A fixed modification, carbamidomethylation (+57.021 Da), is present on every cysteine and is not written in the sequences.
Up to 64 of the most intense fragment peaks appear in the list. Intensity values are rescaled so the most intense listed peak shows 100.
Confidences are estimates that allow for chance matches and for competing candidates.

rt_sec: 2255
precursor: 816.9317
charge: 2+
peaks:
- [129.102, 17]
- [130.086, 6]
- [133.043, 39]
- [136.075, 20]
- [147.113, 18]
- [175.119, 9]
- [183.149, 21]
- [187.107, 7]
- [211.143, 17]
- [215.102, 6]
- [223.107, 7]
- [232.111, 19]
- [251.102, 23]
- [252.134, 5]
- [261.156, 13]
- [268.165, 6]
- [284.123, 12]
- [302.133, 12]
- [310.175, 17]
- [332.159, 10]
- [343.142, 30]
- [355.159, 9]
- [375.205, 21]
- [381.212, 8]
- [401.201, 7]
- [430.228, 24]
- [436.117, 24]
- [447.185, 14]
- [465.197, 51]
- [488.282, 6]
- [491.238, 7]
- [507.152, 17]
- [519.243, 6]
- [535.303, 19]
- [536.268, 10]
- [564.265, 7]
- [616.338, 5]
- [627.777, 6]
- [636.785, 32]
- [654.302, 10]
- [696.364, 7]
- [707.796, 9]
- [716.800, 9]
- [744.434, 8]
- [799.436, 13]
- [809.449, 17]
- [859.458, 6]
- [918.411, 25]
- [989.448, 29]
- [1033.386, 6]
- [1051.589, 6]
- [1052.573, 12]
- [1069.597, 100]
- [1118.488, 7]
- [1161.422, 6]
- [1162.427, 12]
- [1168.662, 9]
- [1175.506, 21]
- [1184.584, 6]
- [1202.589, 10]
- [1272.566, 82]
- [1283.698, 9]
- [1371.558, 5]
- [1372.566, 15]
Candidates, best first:
#1 YSVDVPLDKQNINK [almost certain]
Mods: none; Chemical formula: C72H117N19O24; Monoisotopic mass: 1631.8519 Da; Mass error: -1.9 ppm; Cleavages seen: 10 of 13; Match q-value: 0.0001; Source protein: 60S ribosomal protein L27 (LOC116301138, A0A6P8IGQ3); Residues: 85-98; Precursor neutral mass: 1631.849 Da
Fragment assignments: 129.102 is y1-H2O; 130.086 is y1-NH3; 136.075 is imm. Y; 147.113 is y1; 223.107 is a2; 251.102 is b2; 261.156 is y2; 284.123 is int(SVD-H2O); 302.133 is int(SVD); 332.159 is b3-H2O; 401.201 is int(SVDV); 447.185 is b4-H2O; 465.197 is b4; 488.282 is y4; 535.303 is y9 2+; 536.268 is a5; 564.265 is b5; 616.338 is y5; 696.364 is int(PLDKQN); 744.434 is y6; 859.458 is y7; 1051.589 is y9-H2O; 1052.573 is y9-NH3; 1069.597 is y9; 1168.662 is y10; 1283.698 is y11

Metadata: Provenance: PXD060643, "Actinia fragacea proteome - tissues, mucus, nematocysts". The analysed material came from Actinia fragacea. Protease for the digest: trypsin. The mass spectrometer was Q Exactive HF.